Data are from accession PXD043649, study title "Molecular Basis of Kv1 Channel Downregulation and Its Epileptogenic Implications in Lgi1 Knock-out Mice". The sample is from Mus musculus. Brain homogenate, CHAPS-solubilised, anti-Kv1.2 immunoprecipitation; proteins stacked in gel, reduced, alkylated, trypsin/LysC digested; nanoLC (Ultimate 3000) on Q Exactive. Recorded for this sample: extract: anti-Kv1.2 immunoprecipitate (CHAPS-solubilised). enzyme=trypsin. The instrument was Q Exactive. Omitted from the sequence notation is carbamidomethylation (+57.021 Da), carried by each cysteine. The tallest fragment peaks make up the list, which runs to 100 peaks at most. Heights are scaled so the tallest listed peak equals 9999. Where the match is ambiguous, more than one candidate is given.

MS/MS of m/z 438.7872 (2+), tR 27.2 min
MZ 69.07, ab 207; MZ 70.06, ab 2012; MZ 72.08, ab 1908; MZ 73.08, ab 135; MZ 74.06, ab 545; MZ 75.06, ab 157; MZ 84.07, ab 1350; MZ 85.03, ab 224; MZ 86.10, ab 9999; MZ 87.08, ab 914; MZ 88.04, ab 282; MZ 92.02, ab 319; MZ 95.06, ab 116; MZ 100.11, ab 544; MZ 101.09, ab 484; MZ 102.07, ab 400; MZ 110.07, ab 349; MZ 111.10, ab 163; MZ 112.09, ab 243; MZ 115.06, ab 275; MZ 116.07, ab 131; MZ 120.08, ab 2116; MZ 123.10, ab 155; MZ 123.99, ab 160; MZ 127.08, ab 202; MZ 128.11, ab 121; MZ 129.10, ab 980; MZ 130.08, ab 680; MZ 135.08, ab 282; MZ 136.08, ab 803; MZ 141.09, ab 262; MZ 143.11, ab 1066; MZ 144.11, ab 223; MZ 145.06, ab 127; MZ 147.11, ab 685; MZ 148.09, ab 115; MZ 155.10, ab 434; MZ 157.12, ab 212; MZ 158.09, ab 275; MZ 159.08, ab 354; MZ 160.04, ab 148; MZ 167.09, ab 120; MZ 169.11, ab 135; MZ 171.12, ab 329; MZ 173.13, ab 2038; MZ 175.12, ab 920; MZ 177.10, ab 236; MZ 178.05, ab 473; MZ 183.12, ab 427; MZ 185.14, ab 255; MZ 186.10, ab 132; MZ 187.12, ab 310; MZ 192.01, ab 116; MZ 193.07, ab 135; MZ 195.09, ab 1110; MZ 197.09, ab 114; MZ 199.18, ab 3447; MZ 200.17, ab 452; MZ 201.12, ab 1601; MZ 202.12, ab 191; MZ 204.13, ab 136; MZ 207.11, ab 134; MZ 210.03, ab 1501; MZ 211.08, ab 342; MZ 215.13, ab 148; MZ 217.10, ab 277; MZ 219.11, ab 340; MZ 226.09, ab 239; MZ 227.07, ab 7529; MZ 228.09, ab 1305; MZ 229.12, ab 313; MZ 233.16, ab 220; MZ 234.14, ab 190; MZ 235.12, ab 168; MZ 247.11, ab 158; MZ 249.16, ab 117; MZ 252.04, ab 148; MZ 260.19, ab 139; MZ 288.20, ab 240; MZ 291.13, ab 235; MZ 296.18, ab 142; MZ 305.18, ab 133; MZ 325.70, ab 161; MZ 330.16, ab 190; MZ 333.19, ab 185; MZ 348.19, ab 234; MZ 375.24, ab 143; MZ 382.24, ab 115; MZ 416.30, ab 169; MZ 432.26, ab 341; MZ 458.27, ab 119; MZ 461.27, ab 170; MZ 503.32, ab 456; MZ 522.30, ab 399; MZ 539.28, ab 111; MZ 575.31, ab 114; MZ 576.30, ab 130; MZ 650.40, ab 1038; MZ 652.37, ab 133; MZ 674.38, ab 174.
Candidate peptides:
* SIFIRLK, very low, 20%
* SLFIRLK, very low, 20%
* something else, low, 60%
Neutral mass: 875.560 Da
Fragment matches for the leading candidate: 86.10 -> imm(L/I) | 112.09 -> imm(R-NH3) | 120.08 -> imm(F) | 147.11 -> y1 | 173.13 -> a2 | 201.12 -> b2 | 260.19 -> y2 | 348.19 -> b3 | 416.30 -> y3 | 461.27 -> b4